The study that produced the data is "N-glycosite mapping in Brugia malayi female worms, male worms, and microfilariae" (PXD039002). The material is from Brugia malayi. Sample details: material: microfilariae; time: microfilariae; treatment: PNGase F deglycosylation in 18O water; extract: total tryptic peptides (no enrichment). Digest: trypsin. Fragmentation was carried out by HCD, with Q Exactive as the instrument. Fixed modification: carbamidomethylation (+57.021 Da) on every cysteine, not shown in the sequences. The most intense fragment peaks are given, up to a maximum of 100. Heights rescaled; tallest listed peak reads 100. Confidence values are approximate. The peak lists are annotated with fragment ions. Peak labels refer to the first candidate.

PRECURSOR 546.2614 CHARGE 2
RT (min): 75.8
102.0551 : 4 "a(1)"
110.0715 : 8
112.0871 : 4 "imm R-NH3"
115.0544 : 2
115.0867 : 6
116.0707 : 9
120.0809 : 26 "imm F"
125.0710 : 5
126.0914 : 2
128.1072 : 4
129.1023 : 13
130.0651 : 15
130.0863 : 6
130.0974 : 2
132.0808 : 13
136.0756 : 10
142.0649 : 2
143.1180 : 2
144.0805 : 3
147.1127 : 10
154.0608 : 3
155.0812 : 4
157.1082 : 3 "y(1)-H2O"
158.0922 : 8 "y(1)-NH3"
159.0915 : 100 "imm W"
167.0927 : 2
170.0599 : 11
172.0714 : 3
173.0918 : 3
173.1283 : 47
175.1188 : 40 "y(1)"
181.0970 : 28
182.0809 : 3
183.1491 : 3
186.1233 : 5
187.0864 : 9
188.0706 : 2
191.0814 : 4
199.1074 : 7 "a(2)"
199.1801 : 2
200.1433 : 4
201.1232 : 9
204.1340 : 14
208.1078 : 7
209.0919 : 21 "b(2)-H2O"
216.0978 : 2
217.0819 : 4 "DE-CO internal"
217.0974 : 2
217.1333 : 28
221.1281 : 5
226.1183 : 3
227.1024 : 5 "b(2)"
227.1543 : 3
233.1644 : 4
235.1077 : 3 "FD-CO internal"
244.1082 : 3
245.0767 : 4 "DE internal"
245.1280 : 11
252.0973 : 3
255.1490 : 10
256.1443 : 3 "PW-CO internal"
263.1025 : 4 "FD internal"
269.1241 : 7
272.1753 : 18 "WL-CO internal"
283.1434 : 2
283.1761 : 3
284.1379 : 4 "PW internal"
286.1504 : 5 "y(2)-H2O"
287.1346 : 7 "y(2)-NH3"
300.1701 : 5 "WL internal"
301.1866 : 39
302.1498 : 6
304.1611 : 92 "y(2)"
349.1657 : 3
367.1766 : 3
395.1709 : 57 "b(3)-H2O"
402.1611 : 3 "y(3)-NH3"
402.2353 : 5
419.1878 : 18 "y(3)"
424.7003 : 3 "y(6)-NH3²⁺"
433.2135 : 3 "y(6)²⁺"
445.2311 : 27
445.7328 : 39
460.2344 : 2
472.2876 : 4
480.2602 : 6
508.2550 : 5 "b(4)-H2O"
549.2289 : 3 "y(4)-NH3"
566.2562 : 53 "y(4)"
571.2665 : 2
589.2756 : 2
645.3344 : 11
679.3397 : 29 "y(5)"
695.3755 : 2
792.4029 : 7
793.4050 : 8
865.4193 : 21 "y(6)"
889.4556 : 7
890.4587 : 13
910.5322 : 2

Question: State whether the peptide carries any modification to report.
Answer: No, there is none to report.

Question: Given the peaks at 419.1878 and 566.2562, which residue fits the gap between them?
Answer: Here the gap is 147.0684, a match for phenylalanine (F) with its residue mass of 147.0684.

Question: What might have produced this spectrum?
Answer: EPWLFDER (prob. 0.99)